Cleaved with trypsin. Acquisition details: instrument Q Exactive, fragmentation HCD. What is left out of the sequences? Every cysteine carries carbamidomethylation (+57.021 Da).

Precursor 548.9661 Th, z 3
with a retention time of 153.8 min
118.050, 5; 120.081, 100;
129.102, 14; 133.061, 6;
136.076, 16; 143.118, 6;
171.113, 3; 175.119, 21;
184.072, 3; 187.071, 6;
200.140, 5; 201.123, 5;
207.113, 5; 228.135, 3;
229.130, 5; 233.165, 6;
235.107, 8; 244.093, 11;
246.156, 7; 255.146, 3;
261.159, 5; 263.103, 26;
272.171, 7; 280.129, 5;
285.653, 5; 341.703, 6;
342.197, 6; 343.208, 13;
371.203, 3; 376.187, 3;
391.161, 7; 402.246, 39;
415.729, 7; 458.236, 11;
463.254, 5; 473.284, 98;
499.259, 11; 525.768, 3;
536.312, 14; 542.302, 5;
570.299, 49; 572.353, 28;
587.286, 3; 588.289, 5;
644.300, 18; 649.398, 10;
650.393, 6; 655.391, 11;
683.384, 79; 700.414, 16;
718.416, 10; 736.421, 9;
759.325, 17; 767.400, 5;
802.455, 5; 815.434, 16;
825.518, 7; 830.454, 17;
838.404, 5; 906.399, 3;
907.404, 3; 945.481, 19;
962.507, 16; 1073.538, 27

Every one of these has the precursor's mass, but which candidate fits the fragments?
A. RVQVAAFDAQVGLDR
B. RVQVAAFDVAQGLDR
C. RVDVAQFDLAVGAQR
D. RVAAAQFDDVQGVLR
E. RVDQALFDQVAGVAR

Answer E: RVDQALFDQVAGVAR. b and y ions matched to peaks: 1 for A, 1 for B, 2 for C, 3 for D and 18 for E.

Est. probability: 99%
Fragment annotation: 120.081 b2-NH3++ | 143.118 internal VA-CO | 171.113 internal VA | 175.119 y1+ | 200.140 internal QV-CO | 228.135 internal QV | 229.130 y2-NH3+ | 233.165 internal LF-CO | 235.107 internal FD-CO | 244.093 internal DQ | 246.156 y2+ | 261.159 internal LF | 263.103 internal FD | 285.653 b5++ | 342.197 b6++ | 343.208 a3+ | 371.203 b3+ | 376.187 internal LFD | 391.161 internal FDQ | 402.246 y4+ | 415.729 b7++ | 473.284 y5+ | 499.259 b4+ | 542.302 a5+ | 570.299 b5+ | 572.353 y6+ | 655.391 a6+ | 683.384 b6+ | 700.414 y7+ | 802.455 a7+ | 815.434 y8+ | 830.454 b7+ | 945.481 b8+ | 962.507 y9+ | 1073.538 b9+